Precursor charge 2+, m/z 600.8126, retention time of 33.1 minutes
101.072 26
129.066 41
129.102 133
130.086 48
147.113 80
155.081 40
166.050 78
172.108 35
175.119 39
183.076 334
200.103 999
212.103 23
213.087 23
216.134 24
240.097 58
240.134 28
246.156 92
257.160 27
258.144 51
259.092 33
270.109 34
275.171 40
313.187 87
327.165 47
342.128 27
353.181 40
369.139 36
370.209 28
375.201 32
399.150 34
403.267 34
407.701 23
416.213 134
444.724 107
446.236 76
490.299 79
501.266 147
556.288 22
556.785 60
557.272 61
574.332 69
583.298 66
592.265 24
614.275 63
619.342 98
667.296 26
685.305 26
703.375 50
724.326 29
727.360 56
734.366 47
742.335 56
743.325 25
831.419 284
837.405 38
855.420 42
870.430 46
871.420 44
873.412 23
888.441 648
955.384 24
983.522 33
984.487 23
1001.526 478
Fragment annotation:
147.113: y1
275.171: y2
403.267: y3
490.299: y4
619.342: y5
734.366: y6
831.419: y7
416.213: y7^2
888.441: y8
444.724: y8^2
1001.526: y9
501.266: y9^2
200.103: b2
313.187: b3
370.209: b4
129.102: y1-H2O
130.086: y1-NH3
257.160: y2-H2O
258.144: y2-NH3
407.701: y7-NH3^2
870.430: y8-H2O
871.420: y8-NH3
983.522: y9-H2O
556.288: y10-H2O^2
556.785: y10-NH3^2
183.076: b2-NH3
353.181: b4-NH3
172.108: a2
155.081: GP internal
213.087: PD internal
216.134: SK internal
270.109: GPD internal
342.128: PDE internal
399.150: GPDE internal
101.072: imm Q
First choice: AQLGPDESKQK (99%)
Monoisotopic mass: 1199.6146 Da; Error: -3.3 ppm; Cleavages seen: 9 of 10; Taxon: Homo sapiens; Neutral mass: 1199.611 Da; Order not fixed by the main ion series: A1-Q2

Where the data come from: The sample was obtained from Homo sapiens. Recorded for this sample: material: cell line; strain: PEO4. Peptides were produced with trypsin as the protease. Fragmentation = HCD.